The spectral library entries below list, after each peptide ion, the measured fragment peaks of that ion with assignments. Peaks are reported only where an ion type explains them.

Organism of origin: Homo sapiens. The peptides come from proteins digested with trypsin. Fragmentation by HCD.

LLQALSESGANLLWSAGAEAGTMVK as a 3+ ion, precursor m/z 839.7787
```text
130.0868/8 "y1-17"
147.1136/15 "y1"
159.0925/100 "imm(W)"
199.1816/17 "a2"
200.1041/8 "internal QA"
227.1765/15 "b2"
242.1513/5 "internal LQ"
246.1824/11 "y2"
256.1097/6 "internal WS-18"
274.1204/7 "internal WS"
300.1717/5 "internal LW"
313.1886/13 "internal LQA"
330.1413/5 "internal SGAN"
355.2359/26 "b3"
377.2237/12 "y3"
426.2732/35 "b4"
478.2732/12 "y4"
511.3618/9 "a5"
535.2939/26 "y5"
539.3584/31 "b5"
604.2961/6 "y12^2+"
606.3315/31 "y6"
626.3926/8 "b6"
735.3743/23 "y7"
755.4316/4 "b7"
806.4123/18 "y8"
842.4697/6 "b8"
845.4236/4 "y9-18"
863.4338/88 "y9"
934.4712/45 "y10"
970.5261/11 "b10"
1003.4926/5 "y11-18"
1021.5038/72 "y11"
1067.5499/5 "b11-17"
1084.5691/27 "b11"
1180.6356/5 "b12-17"
1189.5724/5 "y12-18"
1197.6542/30 "b12"
1207.5844/52 "y12"
1293.7219/6 "b13-17"
1310.7395/10 "b13"
1320.6687/9 "y13"
```
ID confidence: 99%

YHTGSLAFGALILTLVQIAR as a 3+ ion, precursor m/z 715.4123
```text
158.0922/18 "y1-17"
173.1292/8 "internal SL-28"
175.1189/100 "y1"
185.1645/20 "internal LV-28"
187.1440/55 "internal LT-28"
197.1282/22 "internal LT-18"
199.1802/15 "internal LI-28"
201.1237/13 "internal SL"
213.1591/17 "internal LV"
215.1393/88 "internal LT"
227.1760/19 "internal LI"
228.1344/66 "internal VQ"
239.1147/15 "internal HT"
242.1493/19 "internal QI"
246.1545/19 "y2"
273.1337/16 "a2"
276.1344/10 "internal AFG"
301.1299/45 "b2"
310.2148/12 "internal ILT-18"
328.2215/19 "internal ILT"
341.2199/21 "internal LVQ"
342.2169/10 "y3-17"
359.2410/22 "y3"
487.2984/45 "y4"
586.3698/77 "y5"
699.4484/36 "y6"
712.3394/16 "b7-18"
730.3486/35 "b7"
800.4983/84 "y7"
913.5729/52 "y8"
916.4413/13 "b9-18"
934.4435/33 "b9"
1005.4827/35 "b10"
1026.6632/13 "y9"
1027.6595/17 "y9 iso1"
1118.5743/17 "b11"
```
ID confidence: 99%